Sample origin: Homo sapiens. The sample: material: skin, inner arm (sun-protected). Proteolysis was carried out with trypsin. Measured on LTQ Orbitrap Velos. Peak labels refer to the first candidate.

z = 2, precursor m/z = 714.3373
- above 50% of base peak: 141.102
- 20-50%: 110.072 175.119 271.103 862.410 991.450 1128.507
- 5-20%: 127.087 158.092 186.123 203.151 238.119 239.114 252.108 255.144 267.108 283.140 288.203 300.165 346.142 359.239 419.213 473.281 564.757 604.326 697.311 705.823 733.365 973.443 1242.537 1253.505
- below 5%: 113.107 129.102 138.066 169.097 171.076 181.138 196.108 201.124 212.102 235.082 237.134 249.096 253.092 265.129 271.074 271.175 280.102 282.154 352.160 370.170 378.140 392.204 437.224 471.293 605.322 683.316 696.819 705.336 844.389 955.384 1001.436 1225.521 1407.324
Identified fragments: 175.119: y1 +R | 288.203: y2 +L | 359.239: y3 +A | 473.281: y4 +N | 604.326: y5 +M | 733.365: y6 +E | 862.410: y7 +E | 991.450: y8 +E | 1128.507: y9 +H | 564.757: y9^2 | 1242.537: y10 +N | 186.123: b1 +(cam)-K | 300.165: b2 +N | 437.224: b3 +H | 955.384: b7 | 158.092: y1-NH3 | 271.175: y2-NH3 | 844.389: y7-H2O | 973.443: y8-H2O | 1225.521: y10-NH3 | 282.154: b2-H2O | 283.140: b2-NH3 | 419.213: b3-H2O | 705.336: precursor-H2O^2 | 705.823: precursor-NH3^2 | 239.114: internal-HE-CO | 249.096: internal-HE-H2O | 252.108: internal-NH | 267.108: internal-HE | 110.072: imm H
Best hit: (cam)-KNHEEEMNALR
Certainty: 55%
Alternatives: K(cam)NHEEEMNALR - 35%
The peaks do not settle the modification site.
Precursor neutral mass: 1426.660 Da